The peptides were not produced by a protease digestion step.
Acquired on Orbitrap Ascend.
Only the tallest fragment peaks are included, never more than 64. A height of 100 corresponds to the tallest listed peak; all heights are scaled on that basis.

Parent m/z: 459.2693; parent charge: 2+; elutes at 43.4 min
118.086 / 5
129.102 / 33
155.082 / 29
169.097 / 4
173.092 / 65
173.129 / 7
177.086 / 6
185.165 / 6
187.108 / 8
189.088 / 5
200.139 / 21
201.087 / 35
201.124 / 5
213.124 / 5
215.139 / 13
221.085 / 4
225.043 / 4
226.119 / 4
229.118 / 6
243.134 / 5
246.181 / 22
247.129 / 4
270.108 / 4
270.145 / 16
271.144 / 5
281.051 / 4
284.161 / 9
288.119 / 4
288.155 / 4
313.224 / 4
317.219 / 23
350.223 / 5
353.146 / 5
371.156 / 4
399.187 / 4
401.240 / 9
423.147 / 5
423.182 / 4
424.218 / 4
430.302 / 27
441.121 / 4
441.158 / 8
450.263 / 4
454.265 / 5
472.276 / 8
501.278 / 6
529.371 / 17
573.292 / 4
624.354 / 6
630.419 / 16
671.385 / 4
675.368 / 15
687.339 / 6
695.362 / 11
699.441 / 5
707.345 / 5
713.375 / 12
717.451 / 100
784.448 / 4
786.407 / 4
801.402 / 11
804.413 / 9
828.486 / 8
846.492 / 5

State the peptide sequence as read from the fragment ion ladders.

For precursor m/z 459.2693 and charge 2+: neutral mass 916.524 Da.

The y series is read from the C-terminus and starts from water plus a proton (19.018):
y1 118.086: +99.068 = V
y2 246.181: +128.095 = K
y3 317.219: +71.038 = A
y4 430.302: +113.083 = L/I
y5 529.371: +99.069 = V
y6 630.419: +101.048 = T
y7 717.451: +87.032 = S
y8 846.492: +129.041 = E
Subtracting the last y ion from MH+: 71.04 = A

b series, read from the N-terminus, starting from a proton (1.007):
b2 201.087: +200.080 = a gap that could be A + E, or C + P
b3 288.119: +87.032 = S

Result: AESTVIAKV, 916.523 Da (calculated). The steps do not tell L from I, so the letters chosen there are not shown by the ladders.

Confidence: very strong, 99%
Fragment assignments: y1 118.09, a2 173.09, int TV-CO 173.13, int ST 189.09, int AK 200.14, b2 201.09, int TV 201.12, y2 246.18, b3-H2O 270.11, int STV-H2O 270.15, b3 288.12, int STV 288.16, int IAK 313.22, y3 317.22, y7-H2O²⁺ 350.22, b4-H2O 371.16, int STVI 401.24, y4 430.30, precursor-H2O²⁺ 450.26, y5 529.37, y6 630.42, y7-H2O 699.44, y7 717.45, y8-H2O 828.49, y8 846.49